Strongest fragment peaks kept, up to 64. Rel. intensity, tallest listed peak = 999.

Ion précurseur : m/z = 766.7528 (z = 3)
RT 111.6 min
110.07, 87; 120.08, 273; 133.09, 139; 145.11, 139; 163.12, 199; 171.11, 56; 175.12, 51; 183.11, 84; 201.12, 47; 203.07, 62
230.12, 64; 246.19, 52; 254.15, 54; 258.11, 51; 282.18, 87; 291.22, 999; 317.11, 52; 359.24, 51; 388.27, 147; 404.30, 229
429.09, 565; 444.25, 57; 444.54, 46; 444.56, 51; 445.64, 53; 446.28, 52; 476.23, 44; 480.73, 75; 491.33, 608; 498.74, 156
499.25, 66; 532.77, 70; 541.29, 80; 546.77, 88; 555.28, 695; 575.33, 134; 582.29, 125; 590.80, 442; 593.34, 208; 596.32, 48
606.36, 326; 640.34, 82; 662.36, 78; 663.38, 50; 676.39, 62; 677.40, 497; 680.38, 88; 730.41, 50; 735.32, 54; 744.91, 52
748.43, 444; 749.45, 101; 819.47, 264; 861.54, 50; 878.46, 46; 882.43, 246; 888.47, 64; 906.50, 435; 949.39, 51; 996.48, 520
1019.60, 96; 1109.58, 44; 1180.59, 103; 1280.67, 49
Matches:
1. (+144.10)-TLSFSSDNIAVLSAAADSIK(+144.10) - 99%
Molecular formula: C95[13C]6H168N24[15N]2O34; Calculated mass: 2297.2358 Da; Matched intensity: 59%; Cleavages seen: 15 of 19; Protein: WD repeat-containing protein 3 (WDR3, Q9UNX4); Neutral mass: 2297.237 Da
Assigned peaks:
* 120.08 = immonium F
* 145.11 = tag ion
* 171.11 = int. AV
* 183.11 = int. LS-H2O
* 201.12 = int. LS
* 203.07 = int. SD
* 230.12 = int. SAA
* 258.11 = int. AAD
* 291.22 = y1
* 317.11 = int. SDN
* 359.24 = b2
* 404.30 = y2
* 446.28 = b3
* 491.33 = y3
* 575.33 = b4-H2O
* 593.34 = b4
* 606.36 = y4
* 662.36 = b5-H2O
* 677.40 = y5
* 748.43 = y6
* 819.47 = y7
* 882.43 = b7
* 906.50 = y8
* 996.48 = b8
* 1019.60 = y9
* 1180.59 = b10

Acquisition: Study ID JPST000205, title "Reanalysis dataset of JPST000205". Source species: Homo sapiens. Conditions of this sample: strain: HCT116; material: cells; health: colorectal cancer; itraq mix: metastatic clone (116, 117) vs non-metastatic parent clone (114, 115). Digestion protease: trypsin. MS used: LTQ Orbitrap Velos.